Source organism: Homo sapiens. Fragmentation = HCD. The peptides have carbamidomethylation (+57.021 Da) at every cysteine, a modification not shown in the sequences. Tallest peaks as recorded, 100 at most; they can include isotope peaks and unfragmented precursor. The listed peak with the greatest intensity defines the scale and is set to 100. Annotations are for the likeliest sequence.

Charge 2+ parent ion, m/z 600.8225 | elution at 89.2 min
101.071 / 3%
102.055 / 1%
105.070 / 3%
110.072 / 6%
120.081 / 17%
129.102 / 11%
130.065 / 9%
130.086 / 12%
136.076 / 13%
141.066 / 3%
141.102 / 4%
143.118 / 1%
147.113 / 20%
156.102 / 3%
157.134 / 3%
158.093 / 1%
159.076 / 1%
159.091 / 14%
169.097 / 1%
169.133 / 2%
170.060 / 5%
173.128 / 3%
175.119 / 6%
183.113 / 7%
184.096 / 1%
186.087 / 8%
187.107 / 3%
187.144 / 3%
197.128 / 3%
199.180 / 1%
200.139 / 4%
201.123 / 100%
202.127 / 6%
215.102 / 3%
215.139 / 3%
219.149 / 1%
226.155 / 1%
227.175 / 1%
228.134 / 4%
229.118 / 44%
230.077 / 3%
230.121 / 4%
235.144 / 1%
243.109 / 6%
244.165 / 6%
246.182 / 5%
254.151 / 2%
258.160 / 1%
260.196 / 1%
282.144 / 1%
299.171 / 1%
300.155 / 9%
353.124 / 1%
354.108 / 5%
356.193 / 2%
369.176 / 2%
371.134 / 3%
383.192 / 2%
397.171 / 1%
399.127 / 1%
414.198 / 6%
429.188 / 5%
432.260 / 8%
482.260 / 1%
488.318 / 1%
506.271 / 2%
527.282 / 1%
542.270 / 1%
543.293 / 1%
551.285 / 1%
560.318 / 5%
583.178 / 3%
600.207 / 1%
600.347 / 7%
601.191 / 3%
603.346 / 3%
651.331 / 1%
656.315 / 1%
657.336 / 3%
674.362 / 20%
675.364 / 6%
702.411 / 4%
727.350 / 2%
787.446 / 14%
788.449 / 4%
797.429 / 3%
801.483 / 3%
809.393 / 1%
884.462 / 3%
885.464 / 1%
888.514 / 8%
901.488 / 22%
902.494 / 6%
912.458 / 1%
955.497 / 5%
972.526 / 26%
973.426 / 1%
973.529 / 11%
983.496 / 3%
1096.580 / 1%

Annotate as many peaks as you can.
147.113 (y1 +K), 246.182 (y2 +V), 432.260 (y3 +W), 560.318 (y4 +Q), 674.362 (y5 +N), 787.446 (y6 +I), 901.488 (y7 +N), 972.526 (y8 +A), 229.118 (b2 +DL), 300.155 (b3 +A), 414.198 (b4 +N), 527.282 (b5 +I), 129.102 (y1-H2O), 130.086 (y1-NH3), 543.293 (y4-NH3), 657.336 (y5-NH3), 884.462 (y7-NH3), 955.497 (y8-NH3), 282.144 (b3-H2O), 397.171 (b4-NH3), 201.123 (a2), 158.093 (int(AN-CO)), 186.087 (int(AN)), 200.139 (int(NI-CO)), 228.134 (int(NI)), 243.109 (int(NQ)), 299.171 (int(LAN)), 356.193 (int(INQ)), 429.188 (int(NQW)), 542.270 (int(INQW)), 101.071 (Imm-Q), 159.091 (Imm-W), 202.127 (a2 isotope), 230.121 (b2 isotope), 675.364 (y5 isotope), 788.449 (y6 isotope), 885.464 (y7-NH3 isotope), 902.494 (y7 isotope), 973.529 (y8 isotope)

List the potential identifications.
DLANINQWVK - 0.99

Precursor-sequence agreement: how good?
Compared with the calculated m/z (600.8222), the error amounts to +0.5 ppm.

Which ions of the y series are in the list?
y1, y2, y3, y4, y5, y6, y7 and y8.

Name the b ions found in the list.
b2, b3, b4 and b5.

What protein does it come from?
Alpha-2-antiplasmin (SERPINF2, P08697), residues 200 to 209.